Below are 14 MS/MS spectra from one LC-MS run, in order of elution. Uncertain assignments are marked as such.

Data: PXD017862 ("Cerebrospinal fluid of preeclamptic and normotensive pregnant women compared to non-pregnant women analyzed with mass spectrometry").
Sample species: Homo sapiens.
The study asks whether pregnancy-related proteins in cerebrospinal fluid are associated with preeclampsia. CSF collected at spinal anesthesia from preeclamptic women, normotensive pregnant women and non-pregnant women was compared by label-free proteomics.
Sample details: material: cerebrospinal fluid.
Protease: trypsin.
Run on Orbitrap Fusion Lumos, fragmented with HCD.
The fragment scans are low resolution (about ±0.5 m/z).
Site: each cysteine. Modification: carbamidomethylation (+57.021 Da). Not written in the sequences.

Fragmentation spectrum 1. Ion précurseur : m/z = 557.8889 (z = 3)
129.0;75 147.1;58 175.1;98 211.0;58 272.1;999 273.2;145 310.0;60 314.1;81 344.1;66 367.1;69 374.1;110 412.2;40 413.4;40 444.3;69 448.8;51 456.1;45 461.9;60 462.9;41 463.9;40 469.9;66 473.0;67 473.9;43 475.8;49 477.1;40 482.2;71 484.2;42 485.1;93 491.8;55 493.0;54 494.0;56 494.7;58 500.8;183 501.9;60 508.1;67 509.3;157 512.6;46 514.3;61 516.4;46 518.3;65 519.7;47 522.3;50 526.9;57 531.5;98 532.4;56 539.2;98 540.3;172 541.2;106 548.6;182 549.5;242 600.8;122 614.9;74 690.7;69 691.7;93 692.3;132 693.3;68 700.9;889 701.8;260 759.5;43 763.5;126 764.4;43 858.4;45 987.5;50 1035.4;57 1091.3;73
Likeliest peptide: GCRPCQCN(deam)GHGDPR 90%
Formula: C62H98N26O23S3 | Backbone bonds with an ion: 6 of 13 | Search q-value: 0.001 | Species: Homo sapiens | Precursor neutral mass: 1670.645 Da | Order not fixed by the main ion series: C2-R3, P4-G9, G11-D12
Fragment assignments:
y1: 175.1
y2: 272.1
b3: 374.1
y4: 444.3
y13+++: 539.2
b10++: 614.9
b12-H2O++: 691.7
b12++: 700.9
b9: 1091.3

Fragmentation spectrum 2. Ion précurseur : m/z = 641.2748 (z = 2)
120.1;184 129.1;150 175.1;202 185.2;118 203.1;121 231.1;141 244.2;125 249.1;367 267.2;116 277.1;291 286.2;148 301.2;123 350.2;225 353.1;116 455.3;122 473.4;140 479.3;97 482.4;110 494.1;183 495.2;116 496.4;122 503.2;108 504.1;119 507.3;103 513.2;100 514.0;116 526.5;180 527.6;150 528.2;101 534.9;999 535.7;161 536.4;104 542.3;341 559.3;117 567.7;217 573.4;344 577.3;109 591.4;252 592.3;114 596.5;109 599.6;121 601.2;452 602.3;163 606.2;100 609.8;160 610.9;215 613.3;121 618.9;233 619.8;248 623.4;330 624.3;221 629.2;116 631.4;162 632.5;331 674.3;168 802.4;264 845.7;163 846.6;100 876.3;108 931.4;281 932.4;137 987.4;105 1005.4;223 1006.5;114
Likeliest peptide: FEECDPNKDK 99%
Formula: C53H80N14O21S | Backbone bonds with an ion: 4 of 9 | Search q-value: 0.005 | Species: Homo sapiens | Precursor neutral mass: 1280.535 Da | Cleavage: one end was not made by the enzyme | Order not fixed by the main ion series: F1-E2, C4-D5, N7-K10
Fragment assignments:
y1-H2O: 129.1
a2: 249.1
b2: 277.1
y5++: 301.2
y8++: 503.2
y4: 504.1
y5: 601.2
y5 iso1: 602.3
prec-H2O++: 632.5
y7: 876.3
y8-H2O: 987.4
y8: 1005.4
y8 iso1: 1006.5

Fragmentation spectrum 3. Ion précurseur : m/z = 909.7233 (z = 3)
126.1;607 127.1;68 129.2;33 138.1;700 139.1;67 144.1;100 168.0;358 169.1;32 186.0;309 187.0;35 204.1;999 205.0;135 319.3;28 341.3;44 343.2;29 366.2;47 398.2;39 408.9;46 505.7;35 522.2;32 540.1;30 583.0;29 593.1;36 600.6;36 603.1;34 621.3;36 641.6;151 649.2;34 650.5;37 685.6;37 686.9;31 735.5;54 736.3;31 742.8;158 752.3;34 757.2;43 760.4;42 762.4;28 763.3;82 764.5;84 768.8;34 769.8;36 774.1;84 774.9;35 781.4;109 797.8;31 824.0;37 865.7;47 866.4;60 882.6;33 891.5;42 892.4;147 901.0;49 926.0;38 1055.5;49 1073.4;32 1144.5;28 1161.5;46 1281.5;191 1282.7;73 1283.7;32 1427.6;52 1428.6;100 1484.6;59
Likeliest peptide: no peptide assigned
Precursor neutral mass: 2726.148 Da

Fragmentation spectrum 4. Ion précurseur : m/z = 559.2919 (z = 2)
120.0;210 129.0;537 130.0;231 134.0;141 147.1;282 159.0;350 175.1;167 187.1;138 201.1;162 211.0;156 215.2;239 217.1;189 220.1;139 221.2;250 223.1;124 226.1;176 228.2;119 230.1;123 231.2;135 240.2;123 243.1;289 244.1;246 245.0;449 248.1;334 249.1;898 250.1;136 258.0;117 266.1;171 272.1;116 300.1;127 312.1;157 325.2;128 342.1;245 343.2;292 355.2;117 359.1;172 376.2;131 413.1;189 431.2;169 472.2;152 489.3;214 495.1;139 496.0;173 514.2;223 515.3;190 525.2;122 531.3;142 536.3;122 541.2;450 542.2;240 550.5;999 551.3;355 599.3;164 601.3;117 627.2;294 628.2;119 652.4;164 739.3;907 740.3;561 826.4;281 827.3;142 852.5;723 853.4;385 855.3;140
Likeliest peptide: QHISYLNSR 99%
Formula: C48H76N16O15 | Backbone bonds with an ion: 6 of 8 | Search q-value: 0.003 | Species: Homo sapiens | Precursor neutral mass: 1116.569 Da | Cleavage: one end was not made by the enzyme | Order not fixed by the main ion series: Q1-H2, N7-S8
Fragment assignments:
y1: 175.1
b2-H2O: 248.1
b2-NH3: 249.1
b2: 266.1
y3: 376.2
y4: 489.3
prec-H2O++: 550.5
y5: 652.4
y6: 739.3
y6 iso1: 740.3
y7: 852.5
y7 iso1: 853.4

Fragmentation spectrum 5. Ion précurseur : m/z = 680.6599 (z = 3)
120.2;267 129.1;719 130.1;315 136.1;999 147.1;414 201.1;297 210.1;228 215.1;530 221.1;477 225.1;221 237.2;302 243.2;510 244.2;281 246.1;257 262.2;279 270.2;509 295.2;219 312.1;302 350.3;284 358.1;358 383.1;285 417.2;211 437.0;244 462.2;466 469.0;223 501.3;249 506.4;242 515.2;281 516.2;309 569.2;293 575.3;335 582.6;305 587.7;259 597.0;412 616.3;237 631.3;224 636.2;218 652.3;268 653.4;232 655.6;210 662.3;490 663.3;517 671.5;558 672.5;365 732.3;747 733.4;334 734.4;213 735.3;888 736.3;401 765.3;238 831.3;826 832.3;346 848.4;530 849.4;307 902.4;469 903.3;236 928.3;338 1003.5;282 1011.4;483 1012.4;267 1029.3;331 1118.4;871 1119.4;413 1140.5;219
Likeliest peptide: KVDKNDEAEYICIAEN(deam)K 99%
Formula: C86H138N22O33S | Backbone bonds with an ion: 8 of 16 | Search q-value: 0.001 | Species: Homo sapiens | Precursor neutral mass: 2038.958 Da | Order not fixed by the main ion series: K1-A8, A14-E15
Fragment assignments:
y1-H2O: 129.1
immonium Y: 136.1
y1: 147.1
b2-H2O: 210.1
y2: 262.2
y4: 462.2
y8++ or b9-H2O++: 506.4
b9++: 515.2
y5: 575.3
b10-H2O++ or b15-H2O+++: 587.7
b10++: 597.0
y6: 735.3
y6 iso1: 736.3
y7: 848.4
y8: 1011.4
y8 iso1: 1012.4
y9: 1140.5

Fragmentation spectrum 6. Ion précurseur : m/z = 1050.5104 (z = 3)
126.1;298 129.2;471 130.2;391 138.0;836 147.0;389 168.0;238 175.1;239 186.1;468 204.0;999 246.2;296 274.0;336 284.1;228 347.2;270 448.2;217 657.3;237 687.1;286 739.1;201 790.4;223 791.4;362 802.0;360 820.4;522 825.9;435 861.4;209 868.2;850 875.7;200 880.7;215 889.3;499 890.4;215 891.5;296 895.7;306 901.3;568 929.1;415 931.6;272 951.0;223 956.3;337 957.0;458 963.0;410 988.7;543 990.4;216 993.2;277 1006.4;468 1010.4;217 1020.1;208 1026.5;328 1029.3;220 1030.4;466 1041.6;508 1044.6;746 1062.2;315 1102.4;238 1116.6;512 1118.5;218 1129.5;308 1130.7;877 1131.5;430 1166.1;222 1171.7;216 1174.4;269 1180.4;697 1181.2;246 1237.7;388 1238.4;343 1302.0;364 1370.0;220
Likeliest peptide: GKWERPFEVKDTEEEDFHVDQVTTVK picked at isotope +1 75%; GKWERPFEVKDTEEEDFHVDQ(deam)VTTVK 15%
The 1 Da shift has two readings: isotope or deamidation.
Species: Homo sapiens | Precursor neutral mass: 3148.509 Da (M+1 peak)
Fragment assignments, taking the likeliest candidate:
y1: 147.0
b2-H2O: 168.0
b2: 186.1
y2: 246.2
y3: 347.2
y4: 448.2
b5: 657.3
b11++: 687.1
y7: 790.4
b13++: 802.0
b21+++: 868.2
y8 or y15++: 889.3
b22+++ or b7: 901.3
b16++ or y24+++: 988.7
y17++: 1010.4
y9: 1026.5
b8: 1030.4
b17++: 1062.2
b9: 1129.5
b18++: 1130.7
b19++: 1180.4
b20++: 1237.7
b21++: 1302.0

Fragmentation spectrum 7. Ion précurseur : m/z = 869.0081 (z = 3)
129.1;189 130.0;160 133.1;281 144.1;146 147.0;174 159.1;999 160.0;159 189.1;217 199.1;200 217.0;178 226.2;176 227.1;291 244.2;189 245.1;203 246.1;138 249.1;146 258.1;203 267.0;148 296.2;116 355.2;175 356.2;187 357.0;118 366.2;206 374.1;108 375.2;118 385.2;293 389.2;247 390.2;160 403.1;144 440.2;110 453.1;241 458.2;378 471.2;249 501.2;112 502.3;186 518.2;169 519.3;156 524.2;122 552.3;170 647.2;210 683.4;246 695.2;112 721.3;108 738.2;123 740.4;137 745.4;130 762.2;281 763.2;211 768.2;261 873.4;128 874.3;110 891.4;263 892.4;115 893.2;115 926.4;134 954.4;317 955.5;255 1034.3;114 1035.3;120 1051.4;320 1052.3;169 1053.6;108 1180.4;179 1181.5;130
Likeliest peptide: DTWVEHWPEEDECQ(deam)DEENQK picked at isotope +1 45%; DTWVEHWPEEDECQDEEN(deam)QK picked at isotope +1 40%
Species: Homo sapiens | Precursor neutral mass: 2604.002 Da (M+1 peak)
Fragment assignments, taking the likeliest candidate:
y1: 147.0
immonium W: 159.1
a2: 189.1
b2-H2O: 199.1
b2: 217.0
y2-NH3: 258.1
a3: 375.2
y3: 389.2
b3: 403.1
y4-NH3: 501.2
b4: 502.3
y4: 518.2
y5: 647.2
y6: 762.2
y7: 891.4
y7 iso1: 892.4
a7: 926.4
b7: 954.4
y8-NH3: 1034.3
y8: 1051.4
y8 iso1: 1052.3
y9 or b9: 1180.4

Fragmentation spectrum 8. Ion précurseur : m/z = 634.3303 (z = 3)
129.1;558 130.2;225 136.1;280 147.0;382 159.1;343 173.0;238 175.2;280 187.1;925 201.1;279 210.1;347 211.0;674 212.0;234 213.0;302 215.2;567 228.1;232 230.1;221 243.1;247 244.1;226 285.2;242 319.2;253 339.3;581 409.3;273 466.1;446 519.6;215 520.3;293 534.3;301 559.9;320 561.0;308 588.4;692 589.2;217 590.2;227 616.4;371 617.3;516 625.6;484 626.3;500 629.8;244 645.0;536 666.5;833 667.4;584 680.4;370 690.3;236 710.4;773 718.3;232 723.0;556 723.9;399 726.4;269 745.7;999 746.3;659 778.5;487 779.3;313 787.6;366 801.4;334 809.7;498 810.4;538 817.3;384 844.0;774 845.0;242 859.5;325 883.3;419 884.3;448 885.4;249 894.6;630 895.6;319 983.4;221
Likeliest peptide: ITIQLPDHVSSSATQ(deam)FR 65%; ITIQ(deam)LPDHVSSSATQFR 15%
The peaks do not settle the modification site.
Species: Homo sapiens | Precursor neutral mass: 1899.969 Da
Fragment assignments, taking the likeliest candidate:
y1: 175.2
a2: 187.1
b2: 215.2
b6: 666.5
y6: 710.4
y14++: 787.6
y15++: 844.0
y8: 884.3
y8 iso1: 885.4
y16++: 894.6
y9: 983.4

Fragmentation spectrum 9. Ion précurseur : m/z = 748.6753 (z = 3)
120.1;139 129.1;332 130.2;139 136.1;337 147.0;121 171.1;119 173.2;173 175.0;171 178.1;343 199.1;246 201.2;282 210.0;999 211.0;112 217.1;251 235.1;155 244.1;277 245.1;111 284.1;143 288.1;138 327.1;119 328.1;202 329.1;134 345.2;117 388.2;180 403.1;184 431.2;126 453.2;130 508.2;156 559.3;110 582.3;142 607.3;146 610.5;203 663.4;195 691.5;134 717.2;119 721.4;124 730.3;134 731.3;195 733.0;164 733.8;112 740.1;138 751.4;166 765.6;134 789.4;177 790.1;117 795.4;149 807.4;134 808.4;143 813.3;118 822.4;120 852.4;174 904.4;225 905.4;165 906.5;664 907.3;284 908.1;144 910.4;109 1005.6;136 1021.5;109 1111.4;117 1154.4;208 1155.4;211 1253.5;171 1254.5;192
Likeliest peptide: ESSEPADFKVDEDGMVYAVR 99%
Formula: C96H146N24O36S | Backbone bonds with an ion: 12 of 19 | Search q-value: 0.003 | Species: Homo sapiens | Precursor neutral mass: 2243.004 Da | Cleavage: one end was not made by the enzyme | Order not fixed by the main ion series: E1-S2, S3-E4, P5-A6, D7-F8, D11-E12, G14-M15, A18-V19
Fragment assignments:
immonium F: 120.1
immonium Y: 136.1
y3++: 173.2
y1: 175.0
b2: 217.1
y3-H2O: 327.1
y3-NH3: 328.1
y3: 345.2
y4: 508.2
y5: 607.3
y12++: 691.5
y7: 795.4
y14++: 822.4
y16++: 906.5
y8: 910.4
y9-H2O: 1021.5
y10: 1154.4
y11: 1253.5

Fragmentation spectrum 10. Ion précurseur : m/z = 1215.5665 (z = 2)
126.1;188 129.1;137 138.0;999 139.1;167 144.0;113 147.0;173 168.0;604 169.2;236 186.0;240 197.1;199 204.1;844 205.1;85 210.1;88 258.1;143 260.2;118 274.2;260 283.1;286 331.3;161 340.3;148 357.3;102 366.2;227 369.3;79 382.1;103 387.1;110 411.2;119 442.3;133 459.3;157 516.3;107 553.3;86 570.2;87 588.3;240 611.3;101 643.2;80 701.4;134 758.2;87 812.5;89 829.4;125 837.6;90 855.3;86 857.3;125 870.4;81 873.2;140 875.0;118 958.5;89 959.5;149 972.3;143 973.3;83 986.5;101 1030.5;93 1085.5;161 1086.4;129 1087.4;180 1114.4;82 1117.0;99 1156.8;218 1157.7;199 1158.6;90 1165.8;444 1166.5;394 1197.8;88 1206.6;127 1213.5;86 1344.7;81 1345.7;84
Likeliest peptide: VPGQGSSEDDLQEEEQIEQAIK picked at isotope +1 85%
Formula: C100H161N27O43 | Backbone bonds with an ion: 16 of 21 | Species: Homo sapiens | Precursor neutral mass: 2429.118 Da (M+1 peak) | Order not fixed by the main ion series: G3-Q4, G5-D9
Fragment assignments:
y1-H2O: 129.1
y1: 147.0
b2: 197.1
y2: 260.2
y3: 331.3
b4: 382.1
a5: 411.2
y4: 459.3
y5: 588.3
y6: 701.4
y7: 829.4
b9: 857.3
y8: 958.5
b10: 972.3
b10 iso1: 973.3
b11: 1085.5
b11 iso1: 1086.4
y9: 1087.4
y20++: 1117.0
y21++: 1165.8
b12: 1213.5
y11: 1344.7
y11 iso1: 1345.7

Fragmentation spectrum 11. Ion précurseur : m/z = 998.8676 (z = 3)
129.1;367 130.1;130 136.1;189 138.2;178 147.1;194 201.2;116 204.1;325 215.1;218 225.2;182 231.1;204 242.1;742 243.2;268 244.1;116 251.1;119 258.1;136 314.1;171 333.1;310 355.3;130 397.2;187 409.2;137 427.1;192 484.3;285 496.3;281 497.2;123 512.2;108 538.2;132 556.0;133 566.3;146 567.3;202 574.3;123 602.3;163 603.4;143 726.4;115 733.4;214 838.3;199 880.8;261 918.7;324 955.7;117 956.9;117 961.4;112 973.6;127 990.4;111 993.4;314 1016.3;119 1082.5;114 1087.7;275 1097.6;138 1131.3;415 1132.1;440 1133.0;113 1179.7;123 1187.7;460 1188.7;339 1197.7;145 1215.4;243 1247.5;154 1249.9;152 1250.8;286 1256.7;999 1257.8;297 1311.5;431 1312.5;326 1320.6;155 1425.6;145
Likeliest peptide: LQLKHLSLLTTLSNRVCSQYAAYGEK picked at isotope +1 75%; LQLKHLSLLTTLSN(deam)RVCSQYAAYGEK 10%
Species: Homo sapiens | Precursor neutral mass: 2993.581 Da (M+1 peak)
Fragment assignments, taking the likeliest candidate:
y1-H2O: 129.1
immonium Y: 136.1
y1: 147.1
b2-NH3: 225.2
b2: 242.1
y2-H2O: 258.1
y3: 333.1
b3: 355.3
y4: 496.3
y4 iso1: 497.2
y5: 567.3
b5-H2O: 602.3
b6: 733.4
y9: 1016.3
y19++: 1087.7
y20++: 1131.3
y21++: 1187.7
b22++: 1249.9
y23++: 1320.6

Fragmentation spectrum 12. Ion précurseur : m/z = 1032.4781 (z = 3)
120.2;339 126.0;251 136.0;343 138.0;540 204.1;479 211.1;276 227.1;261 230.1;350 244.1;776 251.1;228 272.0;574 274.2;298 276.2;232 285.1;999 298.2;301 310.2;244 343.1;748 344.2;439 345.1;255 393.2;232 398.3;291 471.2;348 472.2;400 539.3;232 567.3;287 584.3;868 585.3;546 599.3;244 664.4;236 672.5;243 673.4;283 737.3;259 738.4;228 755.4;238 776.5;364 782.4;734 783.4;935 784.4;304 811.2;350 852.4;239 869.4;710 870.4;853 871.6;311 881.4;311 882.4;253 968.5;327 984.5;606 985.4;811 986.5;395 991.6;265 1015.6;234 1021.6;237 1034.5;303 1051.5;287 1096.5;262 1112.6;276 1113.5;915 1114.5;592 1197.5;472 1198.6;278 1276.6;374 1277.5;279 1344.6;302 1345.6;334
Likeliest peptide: FHLGEPEASTQFMTQNYQ(deam)DSPTLQAPR picked at isotope +1 35%; FHLGEPEASTQFMTQ(deam)NYQDSPTLQ(deam)APR 20%; FHLGEPEASTQFMTQN(deam)YQDSPTLQ(deam)APR 15%; FHLGEPEASTQFMTQNYQ(deam)DSPTLQ(deam)APR 15%
Precursor neutral mass: 3094.412 Da (M+1 peak)
Fragment assignments, taking the likeliest candidate:
immonium F: 120.2
immonium Y: 136.0
y2: 272.0
b2: 285.1
y3: 343.1
b3: 398.3
y4: 471.2
y5-NH3: 567.3
y5 or b5: 584.3
b11++: 599.3
y7: 782.4
y8-NH3: 852.4
y8: 869.4
b8: 881.4
b9: 968.5
y9: 984.5
b17++: 991.6
b10-H2O: 1051.5
y10-NH3: 1096.5
y10: 1113.5
y10 iso1: 1114.5
b11: 1197.5
b11 iso1: 1198.6
y11: 1276.6
y11 iso1: 1277.5
b12: 1344.6

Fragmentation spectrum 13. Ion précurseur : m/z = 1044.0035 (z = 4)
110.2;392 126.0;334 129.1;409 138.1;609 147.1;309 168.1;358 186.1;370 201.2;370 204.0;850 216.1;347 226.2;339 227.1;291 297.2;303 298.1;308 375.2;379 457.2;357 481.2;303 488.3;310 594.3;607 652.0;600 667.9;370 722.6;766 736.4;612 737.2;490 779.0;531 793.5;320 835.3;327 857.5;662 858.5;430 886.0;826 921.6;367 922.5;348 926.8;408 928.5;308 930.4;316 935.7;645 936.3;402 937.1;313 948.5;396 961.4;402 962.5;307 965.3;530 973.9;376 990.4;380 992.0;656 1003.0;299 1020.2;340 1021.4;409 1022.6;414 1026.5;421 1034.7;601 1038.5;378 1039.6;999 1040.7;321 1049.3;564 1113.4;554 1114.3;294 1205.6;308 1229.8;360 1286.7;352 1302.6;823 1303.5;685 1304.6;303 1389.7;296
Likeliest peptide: NTVHDQEHIMEHLEGVIN(deam)KPEAEMSPQELQLHYFK picked at isotope +1 90%
Formula: C183H279N49O59S2 | Backbone bonds with an ion: 15 of 34 | Species: Homo sapiens | Precursor neutral mass: 4171.985 Da (M+1 peak) | Order not fixed by the main ion series: N1-T2, V3-H8, I9-E11, L13-G15, K19-M24, P26-E28, Q30-L31, Y33-F34
Fragment assignments:
immonium H: 110.2
y1-H2O: 129.1
y1: 147.1
b2: 216.1
y3: 457.2
b8++: 481.2
y4: 594.3
b11++: 667.9
b12++: 736.4
y6: 835.3
b15++: 886.0
b16++: 935.7
y7: 948.5
b8: 961.4
b8 iso1: 962.5
b17++: 992.0
y17++: 1038.5
prec-H2O++++: 1039.6
b19++ or b29+++: 1113.4
y9 or b10: 1205.6
y10: 1302.6
y10 iso1: 1303.5
y11: 1389.7

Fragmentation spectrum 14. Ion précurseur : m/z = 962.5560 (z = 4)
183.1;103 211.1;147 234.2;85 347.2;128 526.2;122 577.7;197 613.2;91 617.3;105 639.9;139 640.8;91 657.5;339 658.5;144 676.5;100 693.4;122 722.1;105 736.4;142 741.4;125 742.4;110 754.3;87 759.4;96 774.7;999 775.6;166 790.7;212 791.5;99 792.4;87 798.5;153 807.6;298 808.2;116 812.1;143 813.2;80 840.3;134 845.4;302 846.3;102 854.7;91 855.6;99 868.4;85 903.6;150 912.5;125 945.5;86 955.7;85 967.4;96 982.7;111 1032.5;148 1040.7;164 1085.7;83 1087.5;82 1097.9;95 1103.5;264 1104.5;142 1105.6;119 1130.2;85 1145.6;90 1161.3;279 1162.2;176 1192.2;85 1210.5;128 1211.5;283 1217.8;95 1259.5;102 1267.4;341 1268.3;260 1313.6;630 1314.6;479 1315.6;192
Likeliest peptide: no confident match
Precursor neutral mass: 3846.195 Da